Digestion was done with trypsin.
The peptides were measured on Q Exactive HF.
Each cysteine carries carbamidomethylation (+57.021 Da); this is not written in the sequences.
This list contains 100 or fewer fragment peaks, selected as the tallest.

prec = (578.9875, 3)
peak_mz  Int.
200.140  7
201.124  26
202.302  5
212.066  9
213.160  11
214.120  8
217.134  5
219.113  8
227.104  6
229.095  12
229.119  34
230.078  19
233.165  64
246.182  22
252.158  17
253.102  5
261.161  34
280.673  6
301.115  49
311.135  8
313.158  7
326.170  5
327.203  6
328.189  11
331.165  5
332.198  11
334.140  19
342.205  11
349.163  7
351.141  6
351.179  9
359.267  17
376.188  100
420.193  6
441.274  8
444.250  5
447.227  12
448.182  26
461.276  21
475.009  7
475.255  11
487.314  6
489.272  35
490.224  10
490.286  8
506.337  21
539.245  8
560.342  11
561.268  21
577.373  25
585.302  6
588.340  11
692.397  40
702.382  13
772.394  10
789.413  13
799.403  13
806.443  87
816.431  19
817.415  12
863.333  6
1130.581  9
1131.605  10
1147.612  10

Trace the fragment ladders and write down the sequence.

Precursor m/z = 578.9875, charge = 3+, neutral mass = 1733.941 Da.

The y series goes from the C-terminus, and its starting value is water plus a proton (19.018):
y2 246.182: +227.164 = a gap, perhaps K + V
y3 359.267: +113.085 = L/I
y4 506.337: +147.070 = F
y5 577.373: +71.036 = A
y6 692.397: +115.024 = D
y7 806.443: +114.046 = N
y(n) 1147.612: +341.169 = a stretch that the mass alone does not identify
Intact peptide (MH+) less the final y ion: 587.34 = a stretch that the mass alone does not identify

The b series goes from the N-terminus, and its starting value is a proton (1.007):
b2 261.161: +260.154 = a gap, perhaps F + L/I
b3 376.188: +115.027 = D
b4 489.272: +113.084 = L/I
b5 588.340: +99.068 = V
b6 702.382: +114.042 = N
b7 816.431: +114.049 = N

Between the cleavages of b 816.431 and y 806.443, by the precursor mass: 113.08 = L/I

From these steps alone: {260.154}DLVNNLNDAFL{227.164}. Leu and Ile weigh the same, so both are written L.

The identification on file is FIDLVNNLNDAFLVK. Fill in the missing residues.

260.154 = FI (calculated 260.152)
227.164 = VK (calculated 227.163)
Peptide mass: 1733.935 Da (calculated).

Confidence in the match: 99%
Peaks accounted for: 201.124 [internal-ID-CO], 213.160 [internal-LV], 214.120 [internal-VN], 219.113 [internal-AF], 229.095 [internal-NN], 229.119 [internal-ID], 230.078 [internal-ND], 233.165 [a2], 246.182 [y2], 261.161 [b2], 280.673 [y5-NH3(2+)], 301.115 [internal-NDA], 327.203 [internal-LVN], 328.189 [internal-DLV], 332.198 [internal-AFL], 334.140 [internal-DAF], 342.205 [internal-IDL], 359.267 [y3], 376.188 [b3], 441.274 [internal-IDLV], 447.227 [internal-DAFL], 448.182 [internal-NDAF], 461.276 [a4], 489.272 [b4], 506.337 [y4], 560.342 [y5-NH3], 577.373 [y5], 588.340 [b5], 692.397 [y6], 702.382 [b6], 789.413 [y7-NH3], 799.403 [b7-NH3], 806.443 [y7], 816.431 [b7], 1130.581 [y10-NH3], 1147.612 [y10]